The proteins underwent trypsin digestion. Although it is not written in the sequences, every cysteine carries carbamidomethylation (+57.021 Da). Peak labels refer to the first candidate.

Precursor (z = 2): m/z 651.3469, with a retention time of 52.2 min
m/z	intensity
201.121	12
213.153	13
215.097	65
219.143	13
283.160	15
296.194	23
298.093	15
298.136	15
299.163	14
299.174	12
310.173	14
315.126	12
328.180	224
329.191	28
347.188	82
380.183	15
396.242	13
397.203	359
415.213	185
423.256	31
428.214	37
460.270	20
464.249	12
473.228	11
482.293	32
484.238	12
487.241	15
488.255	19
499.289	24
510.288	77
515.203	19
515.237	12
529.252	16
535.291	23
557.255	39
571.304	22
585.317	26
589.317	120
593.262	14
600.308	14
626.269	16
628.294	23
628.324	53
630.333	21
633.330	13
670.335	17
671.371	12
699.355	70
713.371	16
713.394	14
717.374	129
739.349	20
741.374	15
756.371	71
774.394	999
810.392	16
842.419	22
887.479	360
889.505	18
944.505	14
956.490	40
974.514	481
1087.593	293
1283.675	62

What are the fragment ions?
347.188 is y3; 460.270 is y4; 589.317 is y5; 717.374 is y6; 774.394 is y7; 887.479 is y8; 974.514 is y9; 1087.593 is y10; 215.097 is b2; 328.180 is b3; 415.213 is b4; 585.317 is b6; 713.394 is b7; 842.419 is b8; 201.121 is y2-NH3; 571.304 is y5-H2O; 699.355 is y6-H2O; 756.371 is y7-H2O; 956.490 is y9-H2O; 535.291 is y10-H2O^2+; 310.173 is b3-H2O; 397.203 is b4-H2O; 510.288 is b5-H2O; 315.126 is internal GQE; 428.214 is internal IGQE

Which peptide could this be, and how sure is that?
{"DVLSIGQEIEAK": "very high, 99%"}

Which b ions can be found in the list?
b2, b3, b4, b6, b7 and b8.

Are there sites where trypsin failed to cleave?
Zero.

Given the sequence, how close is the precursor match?
Calculation gives m/z 651.3510, hence an error of -6.3 ppm.